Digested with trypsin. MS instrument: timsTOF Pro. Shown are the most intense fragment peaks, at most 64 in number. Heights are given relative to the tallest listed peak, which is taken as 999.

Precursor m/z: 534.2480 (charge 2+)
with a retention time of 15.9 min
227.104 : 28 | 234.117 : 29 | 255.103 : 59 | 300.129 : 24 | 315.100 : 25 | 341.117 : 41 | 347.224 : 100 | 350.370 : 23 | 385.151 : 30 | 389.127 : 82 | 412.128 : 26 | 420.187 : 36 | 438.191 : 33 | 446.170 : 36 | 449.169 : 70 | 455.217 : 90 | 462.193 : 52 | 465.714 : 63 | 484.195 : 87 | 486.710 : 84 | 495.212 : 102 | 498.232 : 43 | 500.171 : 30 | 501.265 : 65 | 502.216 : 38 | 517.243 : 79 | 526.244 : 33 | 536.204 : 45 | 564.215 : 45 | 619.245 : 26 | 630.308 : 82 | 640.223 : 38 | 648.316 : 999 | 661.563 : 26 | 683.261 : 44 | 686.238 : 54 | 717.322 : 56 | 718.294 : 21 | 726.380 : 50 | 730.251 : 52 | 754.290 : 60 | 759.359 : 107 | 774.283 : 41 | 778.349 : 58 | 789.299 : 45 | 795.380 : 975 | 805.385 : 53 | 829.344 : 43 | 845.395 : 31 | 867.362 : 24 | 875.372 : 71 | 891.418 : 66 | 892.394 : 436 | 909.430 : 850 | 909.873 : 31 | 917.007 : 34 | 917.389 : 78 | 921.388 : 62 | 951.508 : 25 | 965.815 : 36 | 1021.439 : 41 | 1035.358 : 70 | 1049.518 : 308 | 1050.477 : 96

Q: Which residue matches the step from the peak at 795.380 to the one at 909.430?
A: The residue matching the gap of 114.050 is asparagine (N), residue mass 114.043.

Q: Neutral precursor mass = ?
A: Take the m/z, subtract 1.00728, multiply what remains by 2, and you get 1066.481 Da.

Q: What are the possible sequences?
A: GTNFDADSIK, 99%

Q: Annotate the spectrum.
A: 347.224 [y3 +SIK] | 648.316 [y6 +DAD] | 795.380 [y7 +F] | 909.430 [y8 +N] | 455.217 [y8^2] | 420.187 [b4] | 921.388 [b9] | 630.308 [y6-H2O] | 778.349 [y7-NH3] | 891.418 [y8-H2O] | 892.394 [y8-NH3] | 255.103 [b3-H2O] | 389.127 [int DADS]

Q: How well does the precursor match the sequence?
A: Theory gives m/z 534.2538; the error is then -10.9 ppm.